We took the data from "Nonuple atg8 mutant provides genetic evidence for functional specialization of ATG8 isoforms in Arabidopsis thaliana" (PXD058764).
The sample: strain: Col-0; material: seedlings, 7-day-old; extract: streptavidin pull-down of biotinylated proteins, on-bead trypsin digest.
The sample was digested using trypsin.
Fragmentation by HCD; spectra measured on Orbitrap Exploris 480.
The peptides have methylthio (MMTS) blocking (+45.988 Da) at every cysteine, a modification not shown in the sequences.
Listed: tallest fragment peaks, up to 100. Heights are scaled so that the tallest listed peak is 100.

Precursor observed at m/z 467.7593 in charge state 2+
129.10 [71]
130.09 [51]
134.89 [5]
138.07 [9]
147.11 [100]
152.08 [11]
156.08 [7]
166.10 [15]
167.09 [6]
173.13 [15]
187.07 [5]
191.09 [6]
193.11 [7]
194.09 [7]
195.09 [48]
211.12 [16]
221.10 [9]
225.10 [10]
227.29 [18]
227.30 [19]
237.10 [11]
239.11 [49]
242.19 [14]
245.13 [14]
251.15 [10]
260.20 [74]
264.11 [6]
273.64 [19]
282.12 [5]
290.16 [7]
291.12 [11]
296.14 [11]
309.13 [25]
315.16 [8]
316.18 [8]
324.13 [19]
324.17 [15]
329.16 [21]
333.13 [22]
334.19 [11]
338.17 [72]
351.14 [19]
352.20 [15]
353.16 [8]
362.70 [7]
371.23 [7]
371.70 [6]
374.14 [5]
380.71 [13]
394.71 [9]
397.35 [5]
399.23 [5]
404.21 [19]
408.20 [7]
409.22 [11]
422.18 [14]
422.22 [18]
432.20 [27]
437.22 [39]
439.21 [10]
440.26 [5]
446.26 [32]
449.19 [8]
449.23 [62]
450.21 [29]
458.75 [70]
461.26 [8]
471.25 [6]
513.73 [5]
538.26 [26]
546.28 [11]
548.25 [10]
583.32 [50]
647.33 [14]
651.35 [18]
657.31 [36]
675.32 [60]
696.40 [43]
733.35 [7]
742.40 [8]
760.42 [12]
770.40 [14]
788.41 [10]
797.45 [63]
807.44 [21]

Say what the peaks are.
147.11 is y1 +K, 260.20 is y2 +I, 446.26 is y4 +GE, 583.32 is y5 +H, 696.40 is y6 +I, 797.45 is y7 +T, 399.23 is y7(2+), 239.11 is b2 +HT, 352.20 is b3 +I, 245.13 is b4(2+) +H, 546.28 is b5 +G, 273.64 is b5(2+), 675.32 is b6 +E, 338.17 is b6(2+), 788.41 is b7 +I, 394.71 is b7(2+), 129.10 is y1-H2O, 130.09 is y1-NH3, 242.19 is y2-H2O, 371.23 is y3-H2O, 221.10 is b2-H2O, 334.19 is b3-H2O, 471.25 is b4-H2O, 657.31 is b6-H2O, 329.16 is b6-H2O(2+), 770.40 is b7-H2O, 211.12 is a2, 647.33 is a6, 458.75 is parent-H2O(2+), 167.09 is internal HG-CO, 187.07 is internal GE, 195.09 is internal HG, 251.15 is internal IH, 324.13 is internal HGE, 409.22 is internal TIHG, 437.22 is internal IHGE

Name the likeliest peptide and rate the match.
HTIHGEIK
P(correct): 0.99

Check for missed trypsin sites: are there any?
No, none.

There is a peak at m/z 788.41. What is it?
The ion observed at m/z 788.41 is b7. It represents the first 7 residues (HTIHGEI), charge 1+.

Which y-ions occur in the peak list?
y1, y2, y4, y5, y6 and y7.

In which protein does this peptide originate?
Large ribosomal subunit protein bL33c (rpl33, P56796), residues 58 to 65.